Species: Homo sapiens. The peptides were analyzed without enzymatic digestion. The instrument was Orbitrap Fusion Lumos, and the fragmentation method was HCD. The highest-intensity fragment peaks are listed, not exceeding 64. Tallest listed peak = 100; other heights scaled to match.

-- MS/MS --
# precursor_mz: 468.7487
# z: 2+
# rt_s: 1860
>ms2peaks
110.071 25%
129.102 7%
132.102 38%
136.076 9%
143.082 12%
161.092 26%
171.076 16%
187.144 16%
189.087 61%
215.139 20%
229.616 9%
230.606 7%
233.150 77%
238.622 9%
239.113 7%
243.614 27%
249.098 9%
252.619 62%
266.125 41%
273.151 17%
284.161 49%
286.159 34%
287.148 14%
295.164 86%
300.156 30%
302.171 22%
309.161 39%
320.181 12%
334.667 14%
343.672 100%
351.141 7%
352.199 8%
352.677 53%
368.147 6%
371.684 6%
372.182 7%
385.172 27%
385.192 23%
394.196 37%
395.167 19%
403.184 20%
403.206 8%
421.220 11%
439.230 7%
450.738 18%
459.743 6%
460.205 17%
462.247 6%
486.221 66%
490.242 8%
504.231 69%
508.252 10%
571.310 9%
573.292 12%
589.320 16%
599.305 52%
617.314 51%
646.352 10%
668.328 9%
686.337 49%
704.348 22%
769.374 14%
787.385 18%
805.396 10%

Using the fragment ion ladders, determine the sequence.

Precursor (2+) at m/z 468.7487: neutral mass 935.483 Da.

y series from the C-terminal end, starting value H2O + H+ (19.018):
y1 132.102: +113.084 = L/I
y2 233.150: +101.048 = T
y3 320.181: +87.031 = S
MH+ - last y ion: 616.31 = residues not identified by this step

The b ions, taken from the N-terminus, build up from a proton (1.007):
b2 266.125: +265.118 = tentatively H + Q, order unknown
b3 403.184: +137.059 = H
b4 504.231: +101.047 = T
b5 617.314: +113.083 = L/I
b6 704.348: +87.034 = S
b7 805.396: +101.048 = T
From the end of the b ladder to the whole peptide (MH+, less water): 113.08 = L/I

That gives [gap 265.118]HTLSTL; these steps do not settle the rest. Each L may be isoleucine.

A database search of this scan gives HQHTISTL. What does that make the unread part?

Gap 265.118 -> HQ (265.117)
Its calculated mass is 935.482 Da, and the precursor gives 935.483.

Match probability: 0.99
Marked peaks:
m/z 132.102: y1
m/z 233.150: y2
m/z 320.181: y3
m/z 266.125: b2
m/z 403.184: b3
m/z 504.231: b4
m/z 252.619: b4^2
m/z 617.314: b5
m/z 309.161: b5^2
m/z 704.348: b6
m/z 352.677: b6^2
m/z 805.396: b7
m/z 403.206: b7^2
m/z 215.139: y2-18
m/z 302.171: y3-18
m/z 249.098: b2-17
m/z 385.172: b3-18
m/z 486.221: b4-18
m/z 243.614: b4-18^2
m/z 599.305: b5-18
m/z 300.156: b5-18^2
m/z 686.337: b6-18
m/z 343.672: b6-18^2
m/z 787.385: b7-18
m/z 394.196: b7-18^2
m/z 589.320: a5
m/z 459.743: prec-18^2
m/z 161.092: ST-28 internal
m/z 171.076: ST-18 internal
m/z 189.087: ST internal
m/z 239.113: HT internal
m/z 352.199: HTI internal
m/z 439.230: HTIS internal
m/z 110.071: imm. H